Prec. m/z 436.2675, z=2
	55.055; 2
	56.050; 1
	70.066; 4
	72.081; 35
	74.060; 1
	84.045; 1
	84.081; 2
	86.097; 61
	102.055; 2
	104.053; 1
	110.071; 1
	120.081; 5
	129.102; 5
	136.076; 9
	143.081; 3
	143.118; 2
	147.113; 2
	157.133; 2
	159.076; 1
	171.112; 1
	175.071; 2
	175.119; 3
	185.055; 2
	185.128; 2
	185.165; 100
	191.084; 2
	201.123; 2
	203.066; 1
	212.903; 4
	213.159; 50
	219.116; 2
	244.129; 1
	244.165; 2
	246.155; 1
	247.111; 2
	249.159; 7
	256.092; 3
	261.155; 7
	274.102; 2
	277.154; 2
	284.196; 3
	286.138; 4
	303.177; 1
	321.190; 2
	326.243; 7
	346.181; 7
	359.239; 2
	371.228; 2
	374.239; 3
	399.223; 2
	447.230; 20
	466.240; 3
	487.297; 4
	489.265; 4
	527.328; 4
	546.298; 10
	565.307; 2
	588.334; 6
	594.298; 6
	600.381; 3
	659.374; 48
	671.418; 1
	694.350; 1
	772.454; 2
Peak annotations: 147.113 y1 | 261.155 y2 | 374.239 y3 | 489.265 y4 | 588.334 y5 | 659.374 y6 | 772.454 y7 | 213.159 b2 | 284.196 b3 | 129.102 y1-18 | 244.129 y2-17 | 185.165 a2 | 143.118 internal-AV-28 | 157.133 internal-IA-28 | 171.112 internal-AV | 185.128 internal-IA | 286.138 internal-AVD | 399.223 internal-IAVD | 72.081 immonium V | 84.081 immonium K-17 | 86.097 immonium L/I
Hits:
  VIAVDINK	99%
Modified residues: none; Explained intensity: 71%; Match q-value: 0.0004; From protein: Chlorophyll synthesis pathway protein BchC (CNAG_00115, J9VFX5); Protein positions: 205-212; Measured neutral mass: 870.520 Da; Order not shown by the fragments: none

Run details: Material from Cryptococcus neoformans VNI was analysed. Experimental condition: strain: clinical isolate 2807 (VNI); material: cytoplasmic protein extract of yeast cells; medium: minimal medium. The proteins underwent trypsin digestion. The mass spectrometer was Q Exactive HF.